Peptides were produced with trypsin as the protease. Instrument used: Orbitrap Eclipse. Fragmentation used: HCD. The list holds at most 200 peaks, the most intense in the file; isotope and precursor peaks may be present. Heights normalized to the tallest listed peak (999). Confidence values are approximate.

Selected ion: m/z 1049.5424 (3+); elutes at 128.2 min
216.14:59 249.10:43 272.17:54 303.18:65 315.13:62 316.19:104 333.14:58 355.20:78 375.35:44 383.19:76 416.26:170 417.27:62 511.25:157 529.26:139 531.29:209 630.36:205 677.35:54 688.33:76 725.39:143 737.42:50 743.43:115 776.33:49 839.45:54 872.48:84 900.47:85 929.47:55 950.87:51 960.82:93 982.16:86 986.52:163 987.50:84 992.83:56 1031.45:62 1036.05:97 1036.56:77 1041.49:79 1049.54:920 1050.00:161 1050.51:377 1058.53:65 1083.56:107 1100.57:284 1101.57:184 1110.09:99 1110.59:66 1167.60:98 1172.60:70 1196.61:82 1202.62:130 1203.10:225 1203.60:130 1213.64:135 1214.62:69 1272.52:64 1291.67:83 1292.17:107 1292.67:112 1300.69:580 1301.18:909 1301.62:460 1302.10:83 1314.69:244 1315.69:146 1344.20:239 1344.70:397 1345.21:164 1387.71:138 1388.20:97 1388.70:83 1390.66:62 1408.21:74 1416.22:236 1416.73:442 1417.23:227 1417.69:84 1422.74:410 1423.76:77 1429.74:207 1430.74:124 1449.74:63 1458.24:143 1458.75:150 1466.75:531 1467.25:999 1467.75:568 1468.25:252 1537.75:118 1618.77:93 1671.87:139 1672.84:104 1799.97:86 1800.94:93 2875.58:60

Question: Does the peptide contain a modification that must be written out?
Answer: No, none to report.

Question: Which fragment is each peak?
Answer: 303.18 [y2], 316.19 [b3], 333.14 [internal TGSS], 355.20 [b4-H2O], 383.19 [internal PVAD], 416.26 [y3], 417.27 [y3 13C], 529.26 [b6-H2O], 531.29 [y4], 630.36 [y5], 725.39 [b8-H2O], 743.43 [y6], 872.48 [y7], 900.47 [y15(2+)], 929.47 [b10], 986.52 [y8], 1036.05 [y18(2+)], 1058.53 [b11-H2O], 1083.56 [y9-NH3], 1100.57 [y9], 1196.61 [y10-NH3], 1202.62 [y21(2+)], 1213.64 [y10], 1291.67 [y23-H2O(2+)], 1292.17 [y23-H2O(2+) 13C], 1292.67 [y23-H2O(2+) 13C2], 1300.69 [y23(2+)], 1301.18 [y23(2+) 13C], 1314.69 [y11], 1315.69 [y11 13C], 1344.20 [y24(2+)], 1344.70 [y24(2+) 13C], 1345.21 [y24(2+) 13C2], 1387.71 [y25(2+)], 1416.22 [y26(2+)], 1416.73 [y26(2+) 13C], 1417.23 [y26(2+) 13C2], 1422.74 [b27(2+)], 1429.74 [y12], 1430.74 [y12 13C], 1458.24 [y27-NH3(2+)], 1458.75 [y27-NH3(2+) 13C], 1466.75 [y27(2+)], 1467.25 [y27(2+) 13C], 1467.75 [y27(2+) 13C2], 1468.25 [y27(2+) 13C3], 1671.87 [y14], 1799.97 [y15]

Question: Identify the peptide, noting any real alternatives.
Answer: TITGSSPVADFSAIKELDTLNNEIVDLQR (0.99)

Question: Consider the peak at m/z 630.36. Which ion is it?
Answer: What appears at m/z 630.36 is y5, namely the last 5 residues (VDLQR), charge 1+.

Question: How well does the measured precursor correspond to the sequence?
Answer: The m/z should be 1049.5454 in theory, so the error is -2.8 ppm.

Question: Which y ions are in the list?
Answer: y2, y3, y4, y5, y6, y7, y8, y9, y10, y11, y12, y14, y15, y18, y21, y23, y24, y25, y26 and y27.